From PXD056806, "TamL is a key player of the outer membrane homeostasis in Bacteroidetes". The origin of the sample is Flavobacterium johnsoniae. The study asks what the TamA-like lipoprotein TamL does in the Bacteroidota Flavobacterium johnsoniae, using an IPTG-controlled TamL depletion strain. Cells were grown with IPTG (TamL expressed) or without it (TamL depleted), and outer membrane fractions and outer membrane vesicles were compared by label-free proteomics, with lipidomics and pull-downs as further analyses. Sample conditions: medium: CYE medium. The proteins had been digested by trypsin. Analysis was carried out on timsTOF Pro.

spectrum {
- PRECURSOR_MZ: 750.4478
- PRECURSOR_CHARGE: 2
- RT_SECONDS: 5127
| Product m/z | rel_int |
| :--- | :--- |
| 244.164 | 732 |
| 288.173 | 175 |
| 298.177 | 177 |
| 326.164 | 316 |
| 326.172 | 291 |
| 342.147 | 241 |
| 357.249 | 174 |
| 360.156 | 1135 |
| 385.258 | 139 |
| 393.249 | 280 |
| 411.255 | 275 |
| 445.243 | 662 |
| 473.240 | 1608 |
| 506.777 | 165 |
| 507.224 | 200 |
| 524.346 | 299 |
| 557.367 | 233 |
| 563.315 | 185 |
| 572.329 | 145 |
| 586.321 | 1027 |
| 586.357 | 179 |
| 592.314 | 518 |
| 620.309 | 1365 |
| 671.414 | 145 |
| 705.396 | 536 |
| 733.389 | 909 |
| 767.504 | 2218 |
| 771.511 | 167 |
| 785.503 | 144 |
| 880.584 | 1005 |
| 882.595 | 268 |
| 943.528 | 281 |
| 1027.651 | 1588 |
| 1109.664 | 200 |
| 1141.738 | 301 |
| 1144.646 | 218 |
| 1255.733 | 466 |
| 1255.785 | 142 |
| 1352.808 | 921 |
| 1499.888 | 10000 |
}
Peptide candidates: {"FPDIFLPISLLPK": "99%"}
Modifications: none
Elemental formula: C76H118N14O17
Mass error: +0.7 ppm
Bond coverage: 9 of 12
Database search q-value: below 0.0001
Protein match: DUF4015 domain-containing protein (BKM63_11285, A0A1J7BUD5)
Residues the ladder does not order: P7-I8, S9-L10, P12-K13
Matched peaks: y2 at 244.164, int PIS at 298.177, int PDI at 326.172, b3-H2O at 342.147, y3 at 357.249, b3 at 360.156, a4 at 445.243, b4 at 473.240, int PISLL at 524.346, y5 at 557.367, int PDIFL at 586.321, a5 at 592.314, b5 at 620.309, a6 at 705.396, b6 at 733.389, y7 at 767.504, y8 at 880.584, b8 at 943.528, y9 at 1027.651, y11 at 1255.785, y12 at 1352.808, precursor at 1499.888